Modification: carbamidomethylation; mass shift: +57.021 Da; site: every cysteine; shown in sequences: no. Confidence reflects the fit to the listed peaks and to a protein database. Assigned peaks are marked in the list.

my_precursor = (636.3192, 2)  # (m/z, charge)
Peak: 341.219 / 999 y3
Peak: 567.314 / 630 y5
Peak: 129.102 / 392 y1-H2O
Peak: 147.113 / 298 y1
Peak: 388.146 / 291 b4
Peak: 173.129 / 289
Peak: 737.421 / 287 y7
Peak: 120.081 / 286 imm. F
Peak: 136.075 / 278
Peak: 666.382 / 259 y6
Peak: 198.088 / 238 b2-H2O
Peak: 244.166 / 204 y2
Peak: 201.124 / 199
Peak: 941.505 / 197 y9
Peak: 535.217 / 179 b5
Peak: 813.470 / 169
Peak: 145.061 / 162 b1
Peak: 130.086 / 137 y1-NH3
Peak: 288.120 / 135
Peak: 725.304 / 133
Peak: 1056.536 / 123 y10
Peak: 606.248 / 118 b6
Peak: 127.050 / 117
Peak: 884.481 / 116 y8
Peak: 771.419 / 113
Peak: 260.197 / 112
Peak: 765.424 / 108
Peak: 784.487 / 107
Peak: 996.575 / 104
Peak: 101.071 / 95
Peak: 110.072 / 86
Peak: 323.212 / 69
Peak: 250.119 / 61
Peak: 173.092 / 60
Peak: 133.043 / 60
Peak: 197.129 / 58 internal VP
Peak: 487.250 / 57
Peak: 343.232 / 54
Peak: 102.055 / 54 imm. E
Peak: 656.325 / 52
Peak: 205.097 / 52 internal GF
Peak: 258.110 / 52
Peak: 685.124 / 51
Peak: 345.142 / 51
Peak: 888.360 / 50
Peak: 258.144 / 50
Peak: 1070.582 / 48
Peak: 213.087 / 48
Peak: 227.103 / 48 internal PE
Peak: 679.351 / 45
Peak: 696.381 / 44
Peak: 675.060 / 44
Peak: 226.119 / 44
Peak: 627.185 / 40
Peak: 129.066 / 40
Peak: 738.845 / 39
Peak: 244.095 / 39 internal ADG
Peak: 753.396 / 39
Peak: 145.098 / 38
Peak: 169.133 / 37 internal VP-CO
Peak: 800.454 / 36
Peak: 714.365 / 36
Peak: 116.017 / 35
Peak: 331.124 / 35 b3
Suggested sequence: [Carbamyl]-TADGFAVPEPPK (99%)
Modifications: carbamylation on the N-terminus | Precursor mass error: +3.5 ppm | Source protein: ATP-dependent RNA helicase DDX42 (DDX42, Q86XP3) | Protein positions: 919-930 | Precursor neutral mass: 1270.624 Da | Stretches of unproven order: P8-E9

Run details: Organism(s): Homo sapiens. Proteins were digested with trypsin. Ion dissociation was performed by HCD.